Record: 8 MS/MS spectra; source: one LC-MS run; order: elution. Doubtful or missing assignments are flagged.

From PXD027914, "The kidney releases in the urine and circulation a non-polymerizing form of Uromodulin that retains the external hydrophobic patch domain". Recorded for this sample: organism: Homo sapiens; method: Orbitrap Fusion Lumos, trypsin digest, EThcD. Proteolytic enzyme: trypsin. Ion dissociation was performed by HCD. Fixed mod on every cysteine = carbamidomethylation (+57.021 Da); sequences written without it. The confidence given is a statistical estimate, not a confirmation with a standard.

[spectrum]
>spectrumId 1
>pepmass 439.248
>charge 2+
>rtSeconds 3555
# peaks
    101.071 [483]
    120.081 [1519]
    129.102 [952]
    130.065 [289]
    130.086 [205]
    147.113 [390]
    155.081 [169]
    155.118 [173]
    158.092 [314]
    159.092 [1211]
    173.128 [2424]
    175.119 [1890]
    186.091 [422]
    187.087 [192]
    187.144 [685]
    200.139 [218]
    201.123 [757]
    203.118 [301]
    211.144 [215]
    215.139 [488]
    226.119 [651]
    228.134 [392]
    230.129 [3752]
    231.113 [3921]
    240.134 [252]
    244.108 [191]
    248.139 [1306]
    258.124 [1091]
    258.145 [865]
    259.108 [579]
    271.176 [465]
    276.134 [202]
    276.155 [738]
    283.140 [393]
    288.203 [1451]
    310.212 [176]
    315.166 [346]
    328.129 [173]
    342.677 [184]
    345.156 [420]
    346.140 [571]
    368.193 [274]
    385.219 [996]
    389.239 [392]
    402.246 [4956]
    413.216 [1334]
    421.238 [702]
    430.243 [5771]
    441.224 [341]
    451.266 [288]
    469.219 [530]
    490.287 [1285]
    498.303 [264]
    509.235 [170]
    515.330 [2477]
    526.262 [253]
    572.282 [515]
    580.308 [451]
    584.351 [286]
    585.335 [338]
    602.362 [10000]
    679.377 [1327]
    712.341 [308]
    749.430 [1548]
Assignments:
- 175.119: y1
- 288.203: y2
- 402.246: y3
- 515.330: y4
- 602.362: y5
- 749.430: y6
- 276.134: b2
- 158.092: y1-NH3
- 271.176: y2-NH3
- 385.219: y3-NH3
- 498.303: y4-NH3
- 584.351: y5-H2O
- 585.335: y5-NH3
- 258.124: b2-H2O
- 259.108: b2-NH3
- 345.156: b3-H2O
- 346.140: b3-NH3
- 572.282: b5-H2O
- 101.071: a1
- 248.139: a2
- 430.243: p-H2O++
- 173.128: int. SL-CO
- 200.139: int. LN-CO
- 201.123: int. SL
- 228.134: int. LN
- 315.166: int. SLN
- 120.081: Imm-F
Interpretation: QFSLNLR
Confidence: confident, 99%
Other possibilities: none close
Chemical formula: C39H64N12O11 | Cleavages seen: 6 of 6

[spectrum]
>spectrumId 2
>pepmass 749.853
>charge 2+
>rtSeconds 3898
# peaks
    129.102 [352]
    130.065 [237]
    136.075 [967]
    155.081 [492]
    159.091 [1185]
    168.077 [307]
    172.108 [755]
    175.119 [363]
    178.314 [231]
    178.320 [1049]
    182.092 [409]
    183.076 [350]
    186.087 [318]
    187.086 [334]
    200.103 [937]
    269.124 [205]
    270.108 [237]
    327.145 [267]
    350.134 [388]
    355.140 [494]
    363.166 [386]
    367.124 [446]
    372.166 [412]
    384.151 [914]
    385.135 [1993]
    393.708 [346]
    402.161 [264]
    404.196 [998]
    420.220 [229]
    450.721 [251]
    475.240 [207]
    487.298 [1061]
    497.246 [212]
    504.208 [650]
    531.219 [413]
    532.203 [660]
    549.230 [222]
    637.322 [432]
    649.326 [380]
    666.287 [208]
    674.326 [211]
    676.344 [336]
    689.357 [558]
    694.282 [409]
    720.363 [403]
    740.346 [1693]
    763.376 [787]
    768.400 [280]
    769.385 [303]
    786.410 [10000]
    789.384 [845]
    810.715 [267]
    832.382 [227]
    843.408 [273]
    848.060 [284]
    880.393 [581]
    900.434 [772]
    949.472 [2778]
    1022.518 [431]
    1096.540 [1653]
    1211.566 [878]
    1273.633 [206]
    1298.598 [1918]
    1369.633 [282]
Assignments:
- 175.119: y1
- 487.298: y4
- 689.357: y6
- 786.410: y7
- 393.708: y7++
- 949.472: y8
- 475.240: y8++
- 1096.540: y9
- 1211.566: y10
- 1298.598: y11
- 1369.633: y12
- 200.103: b2
- 402.161: b4
- 549.230: b5
- 768.400: y7-H2O
- 769.385: y7-NH3
- 182.092: b2-H2O
- 183.076: b2-NH3
- 269.124: b3-H2O
- 270.108: b3-NH3
- 384.151: b4-H2O
- 385.135: b4-NH3
- 531.219: b5-H2O
- 532.203: b5-NH3
- 694.282: b6-H2O
- 172.108: a2
- 740.346: p-H2O++
- 350.134: int. SDF
- 136.075: Imm-Y
Interpretation: QASDFYPSDLQAR selected as M+1
Confidence: confident, 99%
Other possibilities: none close
Chemical formula: C65H96N18O23 | Cleavages seen: 9 of 12

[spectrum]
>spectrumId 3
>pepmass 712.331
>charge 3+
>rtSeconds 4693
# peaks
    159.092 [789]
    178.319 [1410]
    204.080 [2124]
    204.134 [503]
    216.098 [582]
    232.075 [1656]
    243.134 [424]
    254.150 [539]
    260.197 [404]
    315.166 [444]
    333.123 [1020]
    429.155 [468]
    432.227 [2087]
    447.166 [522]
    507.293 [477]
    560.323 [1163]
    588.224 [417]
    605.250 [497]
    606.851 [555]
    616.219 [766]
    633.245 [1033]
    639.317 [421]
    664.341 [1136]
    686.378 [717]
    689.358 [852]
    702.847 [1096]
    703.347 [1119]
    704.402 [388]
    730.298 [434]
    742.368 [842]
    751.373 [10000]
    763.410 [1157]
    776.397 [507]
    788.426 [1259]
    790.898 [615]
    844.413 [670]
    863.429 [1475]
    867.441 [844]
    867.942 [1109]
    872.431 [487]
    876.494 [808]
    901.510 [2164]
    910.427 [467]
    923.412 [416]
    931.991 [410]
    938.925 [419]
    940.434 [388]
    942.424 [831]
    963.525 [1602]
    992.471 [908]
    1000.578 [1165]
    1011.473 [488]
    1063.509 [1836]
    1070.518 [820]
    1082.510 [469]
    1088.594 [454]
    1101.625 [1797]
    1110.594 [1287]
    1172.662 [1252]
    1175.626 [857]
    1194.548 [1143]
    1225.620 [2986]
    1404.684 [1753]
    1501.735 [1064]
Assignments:
- 204.134: y2
- 432.227: y4
- 560.323: y5
- 776.397: y7
- 863.429: y8
- 992.471: y9
- 1063.509: y10
- 1194.548: y11
- 1404.684: y13
- 702.847: y13++
- 1501.735: y14
- 751.373: y14++
- 844.413: y15++
- 232.075: b2
- 333.123: b3
- 447.166: b4
- 633.245: b5
- 730.298: b6
- 940.434: b8
- 742.368: y14-H2O++
- 429.155: b4-H2O
- 616.219: b5-NH3
- 923.412: b8-NH3
- 204.080: a2
- 605.250: a5
- 216.098: int. TN
- 639.317: int. PPLMAE
- 159.092: Imm-W
- 703.347: y13++ M+1
Interpretation: CATNWPPLMAESTDKPMGK selected as M+1
Confidence: confident, 99%
Other possibilities: none close
Chemical formula: C91H144N24O29S3 | Cleavages seen: 13 of 18

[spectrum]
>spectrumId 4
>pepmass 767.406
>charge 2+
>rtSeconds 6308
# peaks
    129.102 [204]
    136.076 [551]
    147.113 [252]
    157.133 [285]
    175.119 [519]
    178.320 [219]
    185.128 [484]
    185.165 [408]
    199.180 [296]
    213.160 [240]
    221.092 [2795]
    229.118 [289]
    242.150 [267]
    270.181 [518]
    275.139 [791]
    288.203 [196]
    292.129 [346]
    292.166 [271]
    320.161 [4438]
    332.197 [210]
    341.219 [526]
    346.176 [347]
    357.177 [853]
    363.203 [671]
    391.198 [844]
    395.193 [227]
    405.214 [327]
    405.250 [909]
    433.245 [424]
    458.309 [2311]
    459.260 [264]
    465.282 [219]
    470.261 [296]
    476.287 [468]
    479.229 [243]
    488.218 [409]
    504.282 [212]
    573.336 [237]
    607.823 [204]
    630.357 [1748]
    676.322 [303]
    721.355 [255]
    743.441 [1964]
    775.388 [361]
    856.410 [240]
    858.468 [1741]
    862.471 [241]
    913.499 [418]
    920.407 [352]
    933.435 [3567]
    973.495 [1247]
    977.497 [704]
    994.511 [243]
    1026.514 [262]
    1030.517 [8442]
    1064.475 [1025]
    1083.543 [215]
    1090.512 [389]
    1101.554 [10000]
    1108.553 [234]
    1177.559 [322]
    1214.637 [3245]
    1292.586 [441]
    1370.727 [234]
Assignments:
- 175.119: y1
- 288.203: y2
- 458.309: y4
- 573.336: y5
- 630.357: y6
- 743.441: y7
- 858.468: y8
- 973.495: y9
- 1030.517: y10
- 1101.554: y11
- 1214.637: y12
- 607.823: y12++
- 1370.727: y14
- 221.092: b2
- 320.161: b3
- 433.245: b4
- 504.282: b5
- 1083.543: y11-H2O
- 292.166: a3
- 405.250: a4
- 476.287: a5
- 157.133: int. IA-CO
- 185.128: int. IA
- 185.165: int. VI-CO
- 213.160: int. VI
- 229.118: int. DI
- 242.150: int. IAG
- 270.181: int. GVI
- 341.219: int. GVIA
- 357.177: int. IAGD
- 136.076: Imm-Y
Interpretation: YGVIAGDDIGDGLIR
Confidence: fairly confident, 90%
Other possibilities: none close
Chemical formula: C67H108N18O23 | Cleavages seen: 13 of 14

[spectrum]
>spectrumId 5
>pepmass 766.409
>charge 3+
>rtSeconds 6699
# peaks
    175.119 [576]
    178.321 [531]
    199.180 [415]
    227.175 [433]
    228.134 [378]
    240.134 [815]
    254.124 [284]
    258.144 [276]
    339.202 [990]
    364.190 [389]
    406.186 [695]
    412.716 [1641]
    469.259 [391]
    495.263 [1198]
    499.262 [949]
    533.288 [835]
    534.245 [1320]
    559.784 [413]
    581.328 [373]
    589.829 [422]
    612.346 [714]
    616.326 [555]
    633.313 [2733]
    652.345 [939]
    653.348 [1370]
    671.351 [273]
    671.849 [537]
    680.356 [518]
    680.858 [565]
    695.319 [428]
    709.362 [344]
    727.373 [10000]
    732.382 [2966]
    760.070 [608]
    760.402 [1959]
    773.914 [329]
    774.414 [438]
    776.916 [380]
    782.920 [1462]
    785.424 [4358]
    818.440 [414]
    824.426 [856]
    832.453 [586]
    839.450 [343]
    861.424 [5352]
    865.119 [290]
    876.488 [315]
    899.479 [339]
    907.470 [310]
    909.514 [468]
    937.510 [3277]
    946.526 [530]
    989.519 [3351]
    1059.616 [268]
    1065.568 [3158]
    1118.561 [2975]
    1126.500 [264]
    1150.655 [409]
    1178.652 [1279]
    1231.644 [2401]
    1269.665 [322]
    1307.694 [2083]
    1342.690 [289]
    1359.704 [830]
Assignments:
- 175.119: y1
- 406.186: y3
- 534.245: y4
- 633.313: y5
- 732.382: y6
- 861.424: y7
- 989.519: y8
- 495.263: y8++
- 1118.561: y9
- 559.784: y9++
- 1231.644: y10
- 616.326: y10++
- 1359.704: y11
- 680.356: y11++
- 785.424: y13++
- 899.479: y15++
- 499.262: b4
- 612.346: b5
- 727.373: b6
- 364.190: b6++
- 824.426: b7
- 412.716: b7++
- 937.510: b8
- 469.259: b8++
- 1065.568: b9
- 533.288: b9++
- 1178.652: b10
- 589.829: b10++
- 1307.694: b11
- 782.920: b13++
- 832.453: b14++
- 671.351: y11-H2O++
- 671.849: y11-NH3++
- 776.916: y13-NH3++
- 254.124: b2-NH3
- 709.362: b6-H2O
- 773.914: b13-H2O++
- 774.414: b13-NH3++
- 909.514: a8
- 1150.655: a10
- 760.070: p-H2O+++
- 760.402: p-NH3+++
- 228.134: int. VQ
- 240.134: int. EK-H2O
- 258.144: int. EK
- 339.202: int. PLQ
- 581.328: int. PLQLE
- 680.858: y11++ M+1
Interpretation: NRLDIDPLQLEKEVVQACR selected as M+1
Confidence: tentative, 50%
Other possibilities: NRIDIDPLQLEKEVVQACR selected as M+1, tentative, 50%

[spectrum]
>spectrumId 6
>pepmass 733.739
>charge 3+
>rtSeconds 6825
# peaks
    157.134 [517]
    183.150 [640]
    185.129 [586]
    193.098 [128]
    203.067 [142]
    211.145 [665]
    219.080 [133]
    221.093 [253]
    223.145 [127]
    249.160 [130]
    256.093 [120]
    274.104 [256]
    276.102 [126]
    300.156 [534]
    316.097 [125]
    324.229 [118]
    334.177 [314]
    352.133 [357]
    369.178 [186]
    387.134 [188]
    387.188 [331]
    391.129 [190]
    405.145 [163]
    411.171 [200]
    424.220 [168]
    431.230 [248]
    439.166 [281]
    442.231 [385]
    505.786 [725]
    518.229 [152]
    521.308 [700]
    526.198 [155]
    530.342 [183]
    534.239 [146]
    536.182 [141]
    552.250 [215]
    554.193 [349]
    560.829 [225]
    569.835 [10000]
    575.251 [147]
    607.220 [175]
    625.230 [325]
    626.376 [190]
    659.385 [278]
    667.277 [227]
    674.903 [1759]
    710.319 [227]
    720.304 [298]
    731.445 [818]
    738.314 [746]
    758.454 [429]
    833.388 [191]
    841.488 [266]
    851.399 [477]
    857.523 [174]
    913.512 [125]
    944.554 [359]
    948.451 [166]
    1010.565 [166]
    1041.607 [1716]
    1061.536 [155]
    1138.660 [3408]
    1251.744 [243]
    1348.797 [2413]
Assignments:
- 530.342: y4
- 659.385: y5
- 758.454: y6
- 857.523: y7
- 944.554: y8
- 1041.607: y9
- 521.308: y9++
- 1138.660: y10
- 569.835: y10++
- 1251.744: y11
- 626.376: y11++
- 1348.797: y12
- 674.903: y12++
- 731.445: y13++
- 841.488: y15++
- 185.129: b2
- 300.156: b3
- 387.188: b4
- 518.229: b5
- 575.251: b6
- 738.314: b7
- 851.399: b8
- 948.451: b9
- 1061.536: b10
- 560.829: y10-H2O++
- 369.178: b4-H2O
- 720.304: b7-H2O
- 833.388: b8-H2O
- 157.134: a2
- 710.319: a7
- 183.150: int. IP-CO
- 193.098: int. GY-CO
- 203.067: int. DS
- 211.145: int. IP
- 219.080: int. SM
- 221.093: int. GY
- 256.093: int. ADS-H2O
- 274.104: int. ADS
- 276.102: int. SMG
- 324.229: int. IPL
- 334.177: int. GYI
- 352.133: int. MGY
- 391.129: int. DSMG
- 405.145: int. ADSM
- 431.230: int. GYIP
- 439.166: int. SMGY
Interpretation: IADSMGYIPLPPSVVEQVRK
Confidence: fairly confident, 90%
Other possibilities: none close
Chemical formula: C99H163N25O29S | Cleavages seen: 15 of 19 | Specificity: one end was not made by the enzyme

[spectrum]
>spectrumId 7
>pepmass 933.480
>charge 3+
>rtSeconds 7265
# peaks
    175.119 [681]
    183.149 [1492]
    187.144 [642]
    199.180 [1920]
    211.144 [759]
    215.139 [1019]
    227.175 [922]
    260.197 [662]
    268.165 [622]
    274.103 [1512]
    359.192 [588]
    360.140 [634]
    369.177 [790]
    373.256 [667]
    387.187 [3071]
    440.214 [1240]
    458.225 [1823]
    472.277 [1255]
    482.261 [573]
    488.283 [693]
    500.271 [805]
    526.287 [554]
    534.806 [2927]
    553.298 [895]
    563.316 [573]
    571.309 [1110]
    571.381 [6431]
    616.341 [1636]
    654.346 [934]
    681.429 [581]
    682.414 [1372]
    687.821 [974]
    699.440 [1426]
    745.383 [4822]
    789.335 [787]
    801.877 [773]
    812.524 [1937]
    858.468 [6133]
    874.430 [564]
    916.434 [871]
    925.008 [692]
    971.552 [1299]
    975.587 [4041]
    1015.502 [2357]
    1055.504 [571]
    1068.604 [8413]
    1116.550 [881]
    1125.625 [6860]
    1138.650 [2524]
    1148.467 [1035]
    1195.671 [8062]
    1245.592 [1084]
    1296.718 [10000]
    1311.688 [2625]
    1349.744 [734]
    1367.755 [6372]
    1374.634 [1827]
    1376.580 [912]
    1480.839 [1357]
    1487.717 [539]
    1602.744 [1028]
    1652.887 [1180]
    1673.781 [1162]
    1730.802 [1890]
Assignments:
- 175.119: y1
- 373.256: y3
- 488.283: y4
- 616.341: y5
- 745.383: y6
- 858.468: y7
- 971.552: y8
- 1068.604: y9
- 534.806: y9++
- 1125.625: y10
- 563.316: y10++
- 1311.688: y12
- 227.175: b2
- 916.434: b8
- 1015.502: b9
- 1116.550: b10
- 1245.592: b11
- 1374.634: b12
- 687.821: b12++
- 1487.717: b13
- 1602.744: b14
- 801.877: b14++
- 1673.781: b15
- 1730.802: b16
- 526.287: y9-NH3++
- 199.180: a2
- 183.149: int. PI-CO
- 211.144: int. PI
- 268.165: int. GPI
- 360.140: int. TEE
Interpretation: LIGATCHYVTEELDAGPIIEQDVVR
Confidence: fairly confident, 90%
Other possibilities: none close
Chemical formula: C122H196N32O41S | Cleavages seen: 17 of 24

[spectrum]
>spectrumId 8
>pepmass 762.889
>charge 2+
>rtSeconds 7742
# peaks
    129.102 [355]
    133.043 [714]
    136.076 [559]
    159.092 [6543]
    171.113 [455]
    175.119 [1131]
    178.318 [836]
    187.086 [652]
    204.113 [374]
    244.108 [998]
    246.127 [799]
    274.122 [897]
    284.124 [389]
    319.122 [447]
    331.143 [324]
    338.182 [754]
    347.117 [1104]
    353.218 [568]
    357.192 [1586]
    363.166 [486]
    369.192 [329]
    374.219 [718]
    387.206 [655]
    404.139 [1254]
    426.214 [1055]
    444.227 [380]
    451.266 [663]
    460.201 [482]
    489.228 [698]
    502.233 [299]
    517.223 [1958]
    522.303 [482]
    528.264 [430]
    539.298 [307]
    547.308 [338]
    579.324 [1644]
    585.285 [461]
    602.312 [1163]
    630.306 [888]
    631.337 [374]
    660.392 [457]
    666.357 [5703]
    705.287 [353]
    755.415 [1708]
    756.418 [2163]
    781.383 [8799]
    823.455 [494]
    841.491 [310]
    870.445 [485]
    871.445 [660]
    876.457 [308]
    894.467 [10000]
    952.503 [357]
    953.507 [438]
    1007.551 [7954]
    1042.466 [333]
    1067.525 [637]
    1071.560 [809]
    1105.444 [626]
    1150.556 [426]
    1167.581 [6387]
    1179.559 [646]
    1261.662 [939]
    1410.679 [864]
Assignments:
- 175.119: y1
- 338.182: y2
- 451.266: y3
- 522.303: y4
- 579.324: y5
- 666.357: y6
- 781.383: y7
- 894.467: y8
- 1007.551: y9
- 1167.581: y10
- 1410.679: y12
- 171.113: b2
- 357.192: b3
- 517.223: b4
- 630.306: b5
- 876.457: y8-H2O
- 1150.556: y10-NH3
- 489.228: a4
- 602.312: a5
- 244.108: int. GW
- 246.127: int. CL-CO
- 274.122: int. CL
- 319.122: int. WC-CO
- 347.117: int. WC
- 387.206: int. CLL
- 404.139: int. GWC
- 460.201: int. WCL
- 502.233: int. CLLD
- 133.043: Imm-C(cam)
- 136.076: Imm-Y
- 159.092: Imm-W
Interpretation: LGWCLLDSGALYR selected as M+1
Confidence: confident, 99%
Other possibilities: none close
Chemical formula: C69H106N18O19S | Cleavages seen: 12 of 12